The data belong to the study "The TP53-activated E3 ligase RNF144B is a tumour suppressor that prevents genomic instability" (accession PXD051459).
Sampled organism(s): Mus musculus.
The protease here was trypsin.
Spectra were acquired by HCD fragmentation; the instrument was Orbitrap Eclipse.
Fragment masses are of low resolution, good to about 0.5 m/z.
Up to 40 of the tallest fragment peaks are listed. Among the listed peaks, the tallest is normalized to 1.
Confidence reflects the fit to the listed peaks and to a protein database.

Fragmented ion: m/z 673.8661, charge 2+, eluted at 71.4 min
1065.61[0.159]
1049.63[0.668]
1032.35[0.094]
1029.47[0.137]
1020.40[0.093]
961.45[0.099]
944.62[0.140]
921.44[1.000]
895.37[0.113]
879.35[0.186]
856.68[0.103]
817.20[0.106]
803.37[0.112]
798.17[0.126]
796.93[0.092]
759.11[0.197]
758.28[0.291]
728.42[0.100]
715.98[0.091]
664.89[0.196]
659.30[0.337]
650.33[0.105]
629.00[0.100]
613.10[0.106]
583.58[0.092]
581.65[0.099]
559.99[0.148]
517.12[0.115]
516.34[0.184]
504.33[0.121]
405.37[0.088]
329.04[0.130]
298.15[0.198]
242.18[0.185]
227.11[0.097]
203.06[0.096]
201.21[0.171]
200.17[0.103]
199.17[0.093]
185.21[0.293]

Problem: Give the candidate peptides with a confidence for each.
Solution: ALIQYVC(cam)GLGPR (very high)

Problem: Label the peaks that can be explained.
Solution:
185.21	b2
298.15	b3
329.04	y3
659.30	y6
664.89	precursor-H2O²⁺
758.28	y7
921.44	y8
1049.63	y9

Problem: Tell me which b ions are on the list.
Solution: b2 and b3.